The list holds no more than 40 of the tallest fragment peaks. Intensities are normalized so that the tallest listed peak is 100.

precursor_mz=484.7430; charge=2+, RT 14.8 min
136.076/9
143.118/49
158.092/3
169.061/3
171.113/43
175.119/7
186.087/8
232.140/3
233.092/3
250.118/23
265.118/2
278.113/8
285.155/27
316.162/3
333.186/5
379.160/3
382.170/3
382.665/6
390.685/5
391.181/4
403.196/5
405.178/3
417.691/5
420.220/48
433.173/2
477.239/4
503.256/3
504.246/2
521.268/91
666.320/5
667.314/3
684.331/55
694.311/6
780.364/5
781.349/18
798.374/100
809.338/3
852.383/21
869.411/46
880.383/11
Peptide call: VANYTSTGR, probability 0.99
Calculated monoisotopic mass: 967.4723 Da | Error: -0.9 ppm | Explained intensity: 92% | Order not shown by the fragments: none
Explained peaks:
imm. Y 136.076
a2 143.118
y1-NH3 158.092
b2 171.113
y1 175.119
internal AN 186.087
y2 232.140
internal NY-CO 250.118
internal YT 265.118
internal NY 278.113
b3 285.155
y3-NH3 316.162
y3 333.186
internal NYT 379.160
y7-H2O++ 390.685
y7-NH3++ 391.181
y4-NH3 403.196
y4 420.220
y5-H2O 503.256
y5-NH3 504.246
y5 521.268
y6-H2O 666.320
y6 684.331
y7-H2O 780.364
y7-NH3 781.349
y7 798.374
y8-NH3 852.383
y8 869.411

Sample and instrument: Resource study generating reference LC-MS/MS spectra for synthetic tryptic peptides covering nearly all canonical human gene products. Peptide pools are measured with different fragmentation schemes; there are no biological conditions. Sample conditions: run type: standard. Fragmented using HCD. Sample: chemically synthesised peptides.